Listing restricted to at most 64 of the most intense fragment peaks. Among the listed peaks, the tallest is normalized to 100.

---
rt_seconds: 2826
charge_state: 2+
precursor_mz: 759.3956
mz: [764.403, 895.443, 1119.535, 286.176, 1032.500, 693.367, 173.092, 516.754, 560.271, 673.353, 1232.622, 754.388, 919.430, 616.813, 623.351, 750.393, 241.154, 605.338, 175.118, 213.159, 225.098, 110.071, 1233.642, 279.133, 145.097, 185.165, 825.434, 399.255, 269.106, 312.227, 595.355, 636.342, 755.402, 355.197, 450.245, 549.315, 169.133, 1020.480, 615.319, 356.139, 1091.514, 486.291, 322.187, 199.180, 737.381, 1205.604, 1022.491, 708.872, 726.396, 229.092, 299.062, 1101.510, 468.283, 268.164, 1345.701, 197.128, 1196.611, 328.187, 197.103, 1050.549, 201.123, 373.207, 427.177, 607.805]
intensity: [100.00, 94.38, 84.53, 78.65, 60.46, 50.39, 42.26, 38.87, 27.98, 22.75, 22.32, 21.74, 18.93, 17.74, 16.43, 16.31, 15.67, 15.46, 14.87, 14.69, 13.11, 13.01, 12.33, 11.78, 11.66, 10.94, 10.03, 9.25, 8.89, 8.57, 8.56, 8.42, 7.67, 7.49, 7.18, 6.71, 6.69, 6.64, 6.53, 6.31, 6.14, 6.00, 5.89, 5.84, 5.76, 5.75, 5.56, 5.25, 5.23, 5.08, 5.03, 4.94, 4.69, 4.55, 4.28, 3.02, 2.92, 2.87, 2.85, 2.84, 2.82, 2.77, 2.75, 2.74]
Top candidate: TALLSHMAGSVQFR
Assignment confidence: almost certain
Could also be: none in contention
PTMs: none | Formula: C66H108N20O19S | Theoretical neutral mass: 1516.7820 Da | Bond coverage: 13 of 13 | Taxon: Homo sapiens | Measured neutral mass: 1516.777 Da | Residues the ladder does not order: none
Peaks accounted for: 764.403 [y(7)+] | 895.443 [y(8)+] | 1119.535 [y(10)+] | 286.176 [b(3)+] | 1032.500 [y(9)+] | 693.367 [y(6)+] | 173.092 [b(2)+] | 516.754 [y(9)++] | 560.271 [y(10)++] | 673.353 [y(12)++] | 1232.622 [y(11)+] | 754.388 [b(7)+] | 616.813 [y(11)++] | 623.351 [b(6)+] | 750.393 [precursor-H2O++] | 605.338 [b(6)-H2O+] | 175.118 [y(1)+] | 225.098 [int. SH] | 110.071 [H immonium] | 145.097 [a(2)+] | 825.434 [b(8)+] | 399.255 [b(4)+] | 269.106 [int. HM] | 595.355 [a(6)+] | 636.342 [y(5)+] | 450.245 [y(3)+] | 549.315 [y(4)+] | 356.139 [int. SHM] | 486.291 [b(5)+] | 322.187 [y(2)+] | 708.872 [y(13)++] | 726.396 [a(7)+] | 468.283 [b(5)-H2O+] | 268.164 [b(3)-H2O+] | 1345.701 [y(12)+] | 1196.611 [b(12)+] | 197.103 [int. SH-CO] | 201.123 [int. LS] | 427.177 [int. SHMA] | 607.805 [y(11)-H2O++]

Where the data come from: The sample was obtained from Homo sapiens. Enzyme: trypsin. Precursor fragmentation: HCD.